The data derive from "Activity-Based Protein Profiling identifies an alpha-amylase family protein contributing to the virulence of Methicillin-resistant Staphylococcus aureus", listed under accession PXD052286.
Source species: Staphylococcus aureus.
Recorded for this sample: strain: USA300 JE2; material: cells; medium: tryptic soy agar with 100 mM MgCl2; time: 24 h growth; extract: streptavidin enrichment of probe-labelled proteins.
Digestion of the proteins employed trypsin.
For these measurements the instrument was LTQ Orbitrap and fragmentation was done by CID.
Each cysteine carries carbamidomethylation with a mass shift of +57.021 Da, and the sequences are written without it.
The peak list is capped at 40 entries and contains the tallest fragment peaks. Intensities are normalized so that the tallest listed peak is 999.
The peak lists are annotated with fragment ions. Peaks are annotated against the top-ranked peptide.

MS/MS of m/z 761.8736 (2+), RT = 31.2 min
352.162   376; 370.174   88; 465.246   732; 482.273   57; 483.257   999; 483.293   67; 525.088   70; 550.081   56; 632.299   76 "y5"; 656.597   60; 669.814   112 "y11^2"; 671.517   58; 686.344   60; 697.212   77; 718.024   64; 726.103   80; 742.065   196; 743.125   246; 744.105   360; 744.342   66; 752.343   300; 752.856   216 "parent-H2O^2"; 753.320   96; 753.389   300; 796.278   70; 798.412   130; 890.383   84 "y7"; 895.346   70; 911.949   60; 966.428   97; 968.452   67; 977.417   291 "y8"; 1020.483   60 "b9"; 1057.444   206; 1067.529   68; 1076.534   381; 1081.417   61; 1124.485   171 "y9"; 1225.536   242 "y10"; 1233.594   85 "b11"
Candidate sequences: {"IAITFSEEENVDR": "99%"}
Chemical formula: C65H103N17O25
Calculated mass: 1521.7311 Da
Precursor error: +1.0 ppm
Share of listed intensity explained: 19%
Bonds covered: 8 of 12
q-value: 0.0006
From protein: Mannitol-specific phosphotransferase enzyme IIA component (mtlF, P0A0D7)
Position in protein: 113-125
Taxon: Staphylococcus aureus
Neutral mass: 1521.733 Da
Stretches of unproven order: I1-A2, N10-V11, D12-R13